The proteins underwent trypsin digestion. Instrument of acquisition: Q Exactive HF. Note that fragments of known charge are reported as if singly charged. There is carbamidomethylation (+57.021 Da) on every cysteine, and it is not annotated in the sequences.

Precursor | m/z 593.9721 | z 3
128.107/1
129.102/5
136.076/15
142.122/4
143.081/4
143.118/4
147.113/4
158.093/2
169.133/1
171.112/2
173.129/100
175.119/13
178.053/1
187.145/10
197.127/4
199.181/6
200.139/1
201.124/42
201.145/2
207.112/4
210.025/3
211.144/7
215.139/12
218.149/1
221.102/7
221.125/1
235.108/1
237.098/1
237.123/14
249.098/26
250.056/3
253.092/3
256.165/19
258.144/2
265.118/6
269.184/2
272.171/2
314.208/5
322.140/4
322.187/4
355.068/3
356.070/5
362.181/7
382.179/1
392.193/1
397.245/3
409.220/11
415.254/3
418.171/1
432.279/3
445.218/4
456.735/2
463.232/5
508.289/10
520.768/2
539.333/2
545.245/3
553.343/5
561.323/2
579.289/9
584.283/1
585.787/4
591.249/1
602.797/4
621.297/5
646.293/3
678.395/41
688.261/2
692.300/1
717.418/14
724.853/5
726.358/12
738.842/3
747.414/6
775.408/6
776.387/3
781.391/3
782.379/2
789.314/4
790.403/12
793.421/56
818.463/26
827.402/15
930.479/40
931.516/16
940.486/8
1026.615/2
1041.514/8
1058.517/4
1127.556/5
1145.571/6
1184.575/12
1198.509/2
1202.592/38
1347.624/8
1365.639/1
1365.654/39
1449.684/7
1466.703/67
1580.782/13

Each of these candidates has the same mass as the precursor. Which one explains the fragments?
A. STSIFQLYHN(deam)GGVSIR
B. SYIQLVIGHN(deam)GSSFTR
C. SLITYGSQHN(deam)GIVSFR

The answer is SLITYGSQHN(deam)GIVSFR, option C. Matched b and y ions stand at 2 for A, 1 for B and 15 for C.

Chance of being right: 99%
Annotated peaks:
immonium Y 136.076
internal-GI-CO 143.118
y(1)-NH3 158.093
internal-GI 171.112
a(2) 173.129
y(1) 175.119
internal-IT-CO 187.145
internal-IT-H2O 197.127
b(2) 201.124
internal-SF-CO 207.112
internal-IT 215.139
internal-SF 235.108
internal-TY-CO 237.123
internal-HN(deam) 253.092
internal-TY 265.118
b(3) 314.208
internal-TYG 322.140
y(2) 322.187
y(3)-NH3 392.193
b(4)-H2O 397.245
y(3) 409.220
b(4) 415.254
y(8)-H2O^2 456.735
y(4) 508.289
y(9)-H2O^2 520.768
y(6) 678.395
y(13)-H2O^2 724.853
y(7)-H2O 775.408
y(7)-NH3 776.387
y(14)-H2O^2 781.391
y(14)^2 790.403
y(7) 793.421
y(8) 930.479
y(9)-NH3 1041.514
y(10)-H2O 1127.556
y(10) 1145.571
y(11)-H2O 1184.575
y(11) 1202.592
y(12) 1365.654
y(13)-NH3 1449.684
y(13) 1466.703